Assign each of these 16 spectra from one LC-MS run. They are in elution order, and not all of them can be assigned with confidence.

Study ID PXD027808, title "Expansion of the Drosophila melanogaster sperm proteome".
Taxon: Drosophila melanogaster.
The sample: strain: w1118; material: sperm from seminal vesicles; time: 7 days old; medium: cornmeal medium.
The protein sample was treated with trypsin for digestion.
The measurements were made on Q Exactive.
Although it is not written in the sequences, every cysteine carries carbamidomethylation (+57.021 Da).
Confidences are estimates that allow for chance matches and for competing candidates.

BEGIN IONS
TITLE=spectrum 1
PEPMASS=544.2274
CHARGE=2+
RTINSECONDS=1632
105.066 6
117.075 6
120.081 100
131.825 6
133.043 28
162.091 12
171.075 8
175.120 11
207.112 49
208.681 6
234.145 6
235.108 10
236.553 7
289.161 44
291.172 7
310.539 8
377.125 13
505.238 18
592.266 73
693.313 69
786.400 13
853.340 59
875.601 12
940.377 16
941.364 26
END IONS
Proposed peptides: {"FSCTSTDNR": "very strong"}
Bond coverage: 7 of 8; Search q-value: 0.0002
Identified fragments: {"120.081": "immonium F", "133.043": "immonium C(cam)", "175.120": "y1", "207.112": "a2", "235.108": "b2", "289.161": "y2", "377.125": "b3-H2O", "505.238": "y4", "592.266": "y5", "693.313": "y6", "853.340": "y7", "940.377": "y8"}

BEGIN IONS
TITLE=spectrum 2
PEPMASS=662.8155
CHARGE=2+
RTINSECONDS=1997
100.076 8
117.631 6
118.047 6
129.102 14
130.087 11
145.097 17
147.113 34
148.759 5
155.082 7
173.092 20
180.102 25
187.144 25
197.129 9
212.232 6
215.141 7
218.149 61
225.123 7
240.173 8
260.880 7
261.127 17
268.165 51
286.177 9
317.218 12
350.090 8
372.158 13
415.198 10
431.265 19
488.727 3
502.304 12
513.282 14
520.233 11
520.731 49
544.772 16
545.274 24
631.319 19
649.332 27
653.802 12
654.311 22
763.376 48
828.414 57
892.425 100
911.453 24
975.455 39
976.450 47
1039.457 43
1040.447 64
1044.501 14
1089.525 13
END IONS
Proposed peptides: {"ATIM[Oxidation]ENM[Oxidation]ANVAK": "very strong"}
Bond coverage: 10 of 11; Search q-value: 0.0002; Source protein: Dynein, axonemal, heavy chain 3, isoform D (Dnah3, Q9VZ77); Organism: Drosophila melanogaster
Identified fragments: {"129.102": "y1-H2O", "130.087": "y1-NH3", "145.097": "a2", "147.113": "y1", "155.082": "b2-H2O", "173.092": "b2", "187.144": "internal-TI-CO", "197.129": "internal-TI-H2O", "215.141": "internal-TI", "218.149": "y2", "261.127": "internal-IM[Oxidation]", "268.165": "b3-H2O", "286.177": "b3", "317.218": "y3", "415.198": "b4-H2O", "431.265": "y4", "502.304": "y5", "520.233": "y9++", "649.332": "y6", "653.802": "parent-H2O++", "654.311": "parent-NH3++", "763.376": "y7", "892.425": "y8", "975.455": "y9-CH4SO", "976.450": "y9-CH4SO 13C", "1039.457": "y9"}

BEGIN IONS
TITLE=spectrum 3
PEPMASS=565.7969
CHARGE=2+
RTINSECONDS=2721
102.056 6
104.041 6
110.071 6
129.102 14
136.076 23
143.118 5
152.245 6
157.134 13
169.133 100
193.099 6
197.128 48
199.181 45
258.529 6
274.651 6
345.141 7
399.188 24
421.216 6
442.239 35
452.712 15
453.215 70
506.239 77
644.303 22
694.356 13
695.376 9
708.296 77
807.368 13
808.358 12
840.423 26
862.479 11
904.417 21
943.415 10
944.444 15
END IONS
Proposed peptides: {"LIPVSDPSM[Oxidation]R": "strong"}
Bond coverage: 4 of 9; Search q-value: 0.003; Source protein: Titin (sls, Q9I7U4); Organism: Drosophila melanogaster
Identified fragments: {"199.181": "a2", "399.188": "internal-PVSD", "442.239": "y4-CH4SO", "452.712": "y8++", "506.239": "y4", "644.303": "y6-CH4SO", "708.296": "y6", "807.368": "y7", "840.423": "y8-CH4SO", "904.417": "y8"}

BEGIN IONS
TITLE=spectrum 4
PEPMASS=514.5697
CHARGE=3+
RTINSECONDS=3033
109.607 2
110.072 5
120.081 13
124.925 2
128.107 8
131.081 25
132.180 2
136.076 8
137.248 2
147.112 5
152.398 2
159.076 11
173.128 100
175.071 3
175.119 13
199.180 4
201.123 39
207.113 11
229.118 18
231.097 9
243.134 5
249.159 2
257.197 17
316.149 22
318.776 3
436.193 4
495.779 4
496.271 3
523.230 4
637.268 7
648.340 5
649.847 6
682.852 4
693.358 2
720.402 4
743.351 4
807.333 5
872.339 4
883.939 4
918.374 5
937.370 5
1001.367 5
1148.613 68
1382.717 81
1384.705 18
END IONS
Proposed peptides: {"SIDIIESM[Oxidation]NSM[Oxidation]NR": "very strong"}
Bond coverage: 6 of 12; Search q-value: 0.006; Source protein: Male fertility factor kl3 (kl-3, A8Y5B7); Organism: Drosophila melanogaster
Identified fragments: {"173.128": "a2", "175.119": "y1", "201.123": "b2", "316.149": "b3", "436.193": "y3", "523.230": "y4", "637.268": "y5"}

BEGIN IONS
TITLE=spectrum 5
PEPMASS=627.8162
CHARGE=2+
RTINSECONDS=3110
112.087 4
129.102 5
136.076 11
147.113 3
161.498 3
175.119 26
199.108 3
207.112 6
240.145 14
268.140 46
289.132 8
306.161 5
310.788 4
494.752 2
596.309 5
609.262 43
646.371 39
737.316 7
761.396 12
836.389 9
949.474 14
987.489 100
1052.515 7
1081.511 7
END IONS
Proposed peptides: {"[Gln->pyro-Glu]-QRPEDQVLMR": "very strong"}
Bond coverage: 7 of 9; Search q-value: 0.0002; Source protein: Male fertility factor kl5 (kl-5, Q5LJN5); Organism: Drosophila melanogaster
Identified fragments: {"112.087": "immonium R-NH3", "175.119": "y1", "240.145": "a2", "268.140": "b2", "289.132": "y2-NH3", "306.161": "y2", "609.262": "b5", "646.371": "y5", "737.316": "b6", "761.396": "y6", "836.389": "b7", "949.474": "b8", "987.489": "y8"}

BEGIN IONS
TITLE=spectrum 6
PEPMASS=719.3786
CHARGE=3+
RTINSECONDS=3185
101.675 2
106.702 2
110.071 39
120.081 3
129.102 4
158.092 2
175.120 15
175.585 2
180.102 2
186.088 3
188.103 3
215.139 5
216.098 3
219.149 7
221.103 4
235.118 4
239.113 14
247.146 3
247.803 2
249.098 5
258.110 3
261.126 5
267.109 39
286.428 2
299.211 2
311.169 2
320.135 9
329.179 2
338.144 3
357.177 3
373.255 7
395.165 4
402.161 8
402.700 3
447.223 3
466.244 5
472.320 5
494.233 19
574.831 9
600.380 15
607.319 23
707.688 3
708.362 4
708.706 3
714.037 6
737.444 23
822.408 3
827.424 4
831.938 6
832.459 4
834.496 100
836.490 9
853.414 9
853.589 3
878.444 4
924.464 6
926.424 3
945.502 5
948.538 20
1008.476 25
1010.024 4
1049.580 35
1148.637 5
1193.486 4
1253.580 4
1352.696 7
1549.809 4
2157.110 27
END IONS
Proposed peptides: {"HEAGVITNADVTNPHQVVVR": "very strong"}
Bond coverage: 18 of 19; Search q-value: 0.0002; Source protein: PFTAIRE-interacting factor 1B (Pif1B, Q8WTI7); Organism: Drosophila melanogaster
Identified fragments: {"110.071": "immonium H", "158.092": "y1-NH3", "175.120": "y1", "186.088": "internal-NA", "188.103": "internal-TN-CO", "215.139": "internal-IT", "216.098": "internal-TN", "235.118": "internal-PH", "239.113": "a2", "249.098": "b2-H2O", "258.110": "internal-EAG", "267.109": "b2", "311.169": "internal-ITN-H2O", "320.135": "b3-H2O", "329.179": "internal-ITN", "338.144": "b3", "357.177": "internal-EAGV", "373.255": "y3", "395.165": "b4", "402.161": "internal-TNAD", "402.700": "b8-H2O++", "447.223": "b9++", "472.320": "y4", "494.233": "b5", "574.831": "y10++", "600.380": "y5", "607.319": "b6", "708.362": "b7", "737.444": "y6", "822.408": "b8", "831.938": "y15++", "834.496": "y7", "945.502": "y18++", "948.538": "y8", "1008.476": "b10", "1010.024": "y19++", "1049.580": "y9", "1148.637": "y10", "1549.809": "y14"}

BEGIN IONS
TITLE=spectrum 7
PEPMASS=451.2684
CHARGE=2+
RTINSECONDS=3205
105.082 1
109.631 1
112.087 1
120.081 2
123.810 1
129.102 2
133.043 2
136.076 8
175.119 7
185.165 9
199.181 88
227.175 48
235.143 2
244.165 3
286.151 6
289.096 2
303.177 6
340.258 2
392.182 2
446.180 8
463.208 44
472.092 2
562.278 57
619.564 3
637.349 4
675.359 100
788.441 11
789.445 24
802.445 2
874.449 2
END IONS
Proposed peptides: {"LLLVCQR": "very strong"}
Bond coverage: 6 of 6; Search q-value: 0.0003; Source protein: MIP05510p (CG12973, Q9VP43); Organism: Drosophila melanogaster
Identified fragments: {"112.087": "immonium R-NH3", "133.043": "immonium C(cam)", "175.119": "y1", "199.181": "a2", "227.175": "b2", "286.151": "y2-NH3", "289.096": "internal-CQ", "303.177": "y2", "340.258": "b3", "446.180": "y3-NH3", "463.208": "y3", "562.278": "y4", "675.359": "y5", "788.441": "y6"}

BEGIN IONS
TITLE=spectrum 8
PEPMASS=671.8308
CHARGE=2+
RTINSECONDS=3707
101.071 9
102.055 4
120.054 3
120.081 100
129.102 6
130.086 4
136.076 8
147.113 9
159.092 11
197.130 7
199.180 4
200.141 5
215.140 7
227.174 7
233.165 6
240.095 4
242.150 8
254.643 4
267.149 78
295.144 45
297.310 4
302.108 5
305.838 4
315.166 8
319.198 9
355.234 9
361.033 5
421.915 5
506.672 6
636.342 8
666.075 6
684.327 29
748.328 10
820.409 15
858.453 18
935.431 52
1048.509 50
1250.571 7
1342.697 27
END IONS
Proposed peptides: {"FFIDGESEVTAK": "strong"}
Bond coverage: 5 of 11; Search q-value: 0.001; Source protein: Uncharacterized protein, isoform B (Dmel\CG15824, Q9VPV1); Organism: Drosophila melanogaster
Identified fragments: {"102.055": "immonium E", "120.081": "immonium F", "129.102": "y1-H2O", "130.086": "y1-NH3", "147.113": "y1", "200.141": "y2-H2O", "267.149": "a2", "295.144": "b2", "319.198": "y3", "820.409": "y8", "935.431": "y9", "1048.509": "y10"}

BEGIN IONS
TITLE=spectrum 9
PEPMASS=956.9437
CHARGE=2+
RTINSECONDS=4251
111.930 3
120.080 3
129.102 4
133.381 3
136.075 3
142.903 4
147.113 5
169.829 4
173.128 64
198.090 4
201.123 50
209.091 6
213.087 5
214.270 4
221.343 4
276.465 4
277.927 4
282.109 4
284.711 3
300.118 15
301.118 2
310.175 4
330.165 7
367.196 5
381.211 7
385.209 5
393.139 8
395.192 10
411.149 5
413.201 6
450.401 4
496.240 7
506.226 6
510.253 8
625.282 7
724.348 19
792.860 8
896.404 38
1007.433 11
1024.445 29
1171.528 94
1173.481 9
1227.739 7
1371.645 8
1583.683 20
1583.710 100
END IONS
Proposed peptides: {"TVEPDSIFQGDVDEAYK": "very strong"}
Bond coverage: 12 of 16; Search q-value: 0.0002; Source protein: Male fertility factor kl5 (kl-5, Q5LJN5); Organism: Drosophila melanogaster
Identified fragments: {"120.080": "immonium F", "129.102": "y1-H2O", "136.075": "immonium Y", "147.113": "y1", "173.128": "a2", "201.123": "b2", "213.087": "internal-PD", "282.109": "internal-PDS-H2O", "300.118": "internal-PDS", "310.175": "y2", "330.165": "b3", "381.211": "y3", "413.201": "internal-PDSI", "510.253": "y4", "625.282": "y5", "724.348": "y6", "896.404": "y8", "1007.433": "y9-NH3", "1024.445": "y9", "1171.528": "y10", "1371.645": "y12", "1583.710": "y14"}

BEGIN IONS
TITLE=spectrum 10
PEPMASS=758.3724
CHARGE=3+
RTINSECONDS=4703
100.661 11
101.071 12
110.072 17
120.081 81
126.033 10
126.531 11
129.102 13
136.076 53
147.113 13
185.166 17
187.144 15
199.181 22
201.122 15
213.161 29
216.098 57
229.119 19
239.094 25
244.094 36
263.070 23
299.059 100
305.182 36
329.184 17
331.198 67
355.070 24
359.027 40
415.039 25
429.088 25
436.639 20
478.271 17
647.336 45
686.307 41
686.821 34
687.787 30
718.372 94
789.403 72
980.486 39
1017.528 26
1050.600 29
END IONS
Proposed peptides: {"DM[Oxidation]TDILHSDVIDLAAGGEVTGK": "strong"}
Bond coverage: 8 of 21; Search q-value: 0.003; Source protein: GH11706p (Dmel\CG14355, Q9VFM5); Organism: Drosophila melanogaster
Identified fragments: {"110.072": "immonium H", "129.102": "y1-H2O", "147.113": "y1", "244.094": "internal-GGE", "263.070": "b2", "305.182": "y3", "647.336": "y7", "686.307": "b12++", "718.372": "y8", "789.403": "y9", "1017.528": "y11"}

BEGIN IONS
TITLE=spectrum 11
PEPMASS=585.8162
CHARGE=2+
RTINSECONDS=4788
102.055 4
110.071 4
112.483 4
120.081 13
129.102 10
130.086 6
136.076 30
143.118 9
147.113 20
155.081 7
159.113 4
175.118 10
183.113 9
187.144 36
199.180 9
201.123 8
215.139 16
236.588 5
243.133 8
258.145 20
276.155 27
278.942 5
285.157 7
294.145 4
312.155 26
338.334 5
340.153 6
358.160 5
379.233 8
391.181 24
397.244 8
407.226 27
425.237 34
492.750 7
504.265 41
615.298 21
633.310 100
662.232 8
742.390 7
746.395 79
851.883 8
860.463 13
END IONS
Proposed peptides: {"[Gln->pyro-Glu]-QVTLIEIDEK": "very strong"}
Bond coverage: 7 of 9; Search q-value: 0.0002; Source protein: Dynein-1, subspecies f (Dhc98D, Q9VAV5); Organism: Drosophila melanogaster
Identified fragments: {"102.055": "immonium E", "129.102": "y1-H2O", "130.086": "y1-NH3", "147.113": "y1", "183.113": "a2", "187.144": "internal-TL-CO", "201.123": "internal-VT", "215.139": "internal-TL", "243.133": "internal-IE", "258.145": "y2-H2O", "276.155": "y2", "294.145": "b3-H2O", "312.155": "b3", "340.153": "internal-EID-H2O", "358.160": "internal-EID", "391.181": "y3", "397.244": "a4", "407.226": "b4-H2O", "425.237": "b4", "504.265": "y4", "615.298": "y5-H2O", "633.310": "y5", "746.395": "y6"}

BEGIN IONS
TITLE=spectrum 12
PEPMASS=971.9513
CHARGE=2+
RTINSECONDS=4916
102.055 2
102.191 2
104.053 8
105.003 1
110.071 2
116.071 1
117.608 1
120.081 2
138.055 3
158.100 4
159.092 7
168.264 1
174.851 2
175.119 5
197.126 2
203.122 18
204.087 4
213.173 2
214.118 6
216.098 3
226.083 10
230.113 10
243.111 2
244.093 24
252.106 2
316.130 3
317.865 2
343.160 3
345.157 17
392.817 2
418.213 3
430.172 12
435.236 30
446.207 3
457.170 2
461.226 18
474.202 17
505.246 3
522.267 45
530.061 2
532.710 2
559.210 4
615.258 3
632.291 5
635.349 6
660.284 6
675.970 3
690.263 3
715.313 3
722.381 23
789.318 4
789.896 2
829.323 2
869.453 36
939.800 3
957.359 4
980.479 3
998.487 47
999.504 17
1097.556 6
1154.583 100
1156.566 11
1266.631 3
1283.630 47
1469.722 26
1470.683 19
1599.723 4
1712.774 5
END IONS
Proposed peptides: {"MVNEWEGVEFSISPYR": "very strong"}
Bond coverage: 13 of 15; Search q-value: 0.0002; Source protein: Dynein axonemal heavy chain 7 (Dhc36C, A0A6H2EJG3); Organism: Drosophila melanogaster
Identified fragments: {"102.055": "immonium E", "104.053": "immonium M", "120.081": "immonium F", "159.092": "immonium W", "175.119": "y1", "203.122": "a2", "214.118": "internal-VN", "216.098": "internal-NE-CO", "226.083": "internal-NE-H2O", "244.093": "internal-NE", "316.130": "internal-EW", "343.160": "internal-VNE", "345.157": "b3", "418.213": "y3-NH3", "430.172": "internal-NEW", "435.236": "y3", "446.207": "a4", "457.170": "b4-NH3", "474.202": "b4", "505.246": "y4-NH3", "522.267": "y4", "559.210": "internal-NEWE", "635.349": "y5", "660.284": "b5", "722.381": "y6", "789.318": "b6", "829.323": "b7-NH3", "869.453": "y7", "980.479": "y8-H2O", "998.487": "y8", "1097.556": "y9", "1154.583": "y10", "1283.630": "y11", "1469.722": "y12", "1712.774": "y14"}

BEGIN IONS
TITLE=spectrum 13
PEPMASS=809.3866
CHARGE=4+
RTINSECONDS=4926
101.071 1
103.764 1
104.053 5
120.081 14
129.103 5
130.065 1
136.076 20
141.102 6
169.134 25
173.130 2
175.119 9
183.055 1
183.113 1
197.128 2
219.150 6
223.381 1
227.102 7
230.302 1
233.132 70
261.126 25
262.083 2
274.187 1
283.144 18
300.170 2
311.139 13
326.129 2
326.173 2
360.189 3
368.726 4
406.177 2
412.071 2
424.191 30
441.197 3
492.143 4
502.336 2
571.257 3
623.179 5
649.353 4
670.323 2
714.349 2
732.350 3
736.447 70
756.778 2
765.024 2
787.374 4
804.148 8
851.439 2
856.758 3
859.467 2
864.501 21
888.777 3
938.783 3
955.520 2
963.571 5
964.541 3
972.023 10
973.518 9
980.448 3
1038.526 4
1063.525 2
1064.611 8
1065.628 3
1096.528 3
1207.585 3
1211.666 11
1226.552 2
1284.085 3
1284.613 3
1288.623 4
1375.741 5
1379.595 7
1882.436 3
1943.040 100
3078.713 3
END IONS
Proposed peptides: {"M[Oxidation]IYFVDDM[Oxidation]NMPEVDKYFTVQPHTLIR": "weak", "M[Oxidation]IYFVDDMNM[Oxidation]PEVDKYFTVQPHTLIR": "very weak"}
The fragments leave the site open.
Source protein: Male fertility factor kl5 (kl-5, Q5LJN5); Organism: Drosophila melanogaster
Identified fragments for the leading candidate: {"101.071": "immonium Q", "104.053": "immonium M", "120.081": "immonium F", "136.076": "immonium Y", "175.119": "y1", "197.128": "b2-CH4SO", "227.102": "internal-PE", "233.132": "a2", "261.126": "b2", "262.083": "internal-M[Oxidation]N", "283.144": "internal-YF-CO", "311.139": "internal-YF", "326.173": "internal-PEV", "360.189": "b3-CH4SO", "368.726": "y6++", "406.177": "b3-H2O", "424.191": "b3", "441.197": "internal-PEVD", "502.336": "y4", "571.257": "b4", "670.323": "b5", "732.350": "internal-PEVDKY", "736.447": "y6", "864.501": "y7", "888.777": "y22+++", "963.571": "y8", "972.023": "y16++", "1064.611": "y9", "1943.040": "y16"}

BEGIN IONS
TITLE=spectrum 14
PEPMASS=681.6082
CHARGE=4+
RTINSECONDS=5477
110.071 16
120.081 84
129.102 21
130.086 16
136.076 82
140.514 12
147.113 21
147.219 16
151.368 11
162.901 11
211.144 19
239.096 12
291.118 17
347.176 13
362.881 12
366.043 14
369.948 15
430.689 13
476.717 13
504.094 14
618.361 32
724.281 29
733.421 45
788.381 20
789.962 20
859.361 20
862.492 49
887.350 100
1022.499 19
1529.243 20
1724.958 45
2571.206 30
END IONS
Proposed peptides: {"DQHVEDYLFIDLHM[Oxidation]GPTLPILLK": "weak"}
Identified fragments: {"110.071": "immonium H", "120.081": "immonium F", "129.102": "y1-H2O", "130.086": "y1-NH3", "136.076": "immonium Y", "147.113": "y1", "211.144": "internal-LP", "618.361": "y11++", "724.281": "b6", "859.361": "a7", "862.492": "y15++", "887.350": "b7"}

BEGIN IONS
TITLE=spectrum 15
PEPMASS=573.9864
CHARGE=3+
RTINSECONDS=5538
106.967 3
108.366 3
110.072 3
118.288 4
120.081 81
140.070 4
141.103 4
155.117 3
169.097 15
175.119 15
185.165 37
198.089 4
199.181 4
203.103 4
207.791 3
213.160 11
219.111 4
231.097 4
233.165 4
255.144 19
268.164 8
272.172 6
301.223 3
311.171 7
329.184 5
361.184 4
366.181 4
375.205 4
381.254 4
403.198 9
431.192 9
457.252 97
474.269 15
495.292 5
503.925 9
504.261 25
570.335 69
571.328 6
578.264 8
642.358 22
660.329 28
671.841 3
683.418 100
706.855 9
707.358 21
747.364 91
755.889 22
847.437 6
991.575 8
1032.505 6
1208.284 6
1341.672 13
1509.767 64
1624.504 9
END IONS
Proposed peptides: {"ETAFFINTLLLGQPR": "strong"}
Bond coverage: 6 of 14; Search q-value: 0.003; Source protein: Dynein heavy chain at 16F (Dhc16F, Q9VWZ3); Organism: Drosophila melanogaster
Identified fragments: {"120.081": "immonium F", "175.119": "y1", "203.103": "a2", "219.111": "internal-AF", "231.097": "b2", "255.144": "y2-NH3", "272.172": "y2", "311.171": "internal-INT-H2O", "329.184": "internal-INT", "366.181": "internal-AFF", "375.205": "internal-FIN", "431.192": "b4-H2O", "457.252": "y4", "570.335": "y5", "578.264": "b5-H2O", "683.418": "y6"}

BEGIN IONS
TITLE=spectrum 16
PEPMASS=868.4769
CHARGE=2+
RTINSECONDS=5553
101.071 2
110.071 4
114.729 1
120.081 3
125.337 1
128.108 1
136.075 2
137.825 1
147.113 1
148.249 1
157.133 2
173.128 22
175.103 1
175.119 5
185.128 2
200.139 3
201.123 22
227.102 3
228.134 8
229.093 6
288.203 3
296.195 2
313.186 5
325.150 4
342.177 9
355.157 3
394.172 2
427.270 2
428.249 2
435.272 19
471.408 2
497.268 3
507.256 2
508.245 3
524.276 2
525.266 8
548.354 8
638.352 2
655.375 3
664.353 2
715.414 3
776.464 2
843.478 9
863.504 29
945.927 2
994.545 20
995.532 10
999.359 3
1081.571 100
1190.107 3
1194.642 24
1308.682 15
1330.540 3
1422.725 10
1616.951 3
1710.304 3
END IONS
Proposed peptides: {"SIINNLSMSEVIFLR": "very strong"}
Bond coverage: 12 of 14; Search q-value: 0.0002; Source protein: Dynein-1, subspecies f (Dhc98D, Q9VAV5); Organism: Drosophila melanogaster
Identified fragments: {"120.081": "immonium F", "173.128": "a2", "175.119": "y1", "200.139": "internal-IN-CO", "201.123": "b2", "228.134": "internal-IN", "229.093": "internal-NN", "288.203": "y2", "296.195": "b3-H2O", "342.177": "internal-INN", "428.249": "b4", "435.272": "y3", "524.276": "b5-H2O", "525.266": "b5-NH3", "548.354": "y4", "638.352": "b6-NH3", "655.375": "b6", "776.464": "y6", "863.504": "y7", "994.545": "y8", "1081.571": "y9", "1194.642": "y10", "1308.682": "y11", "1422.725": "y12"}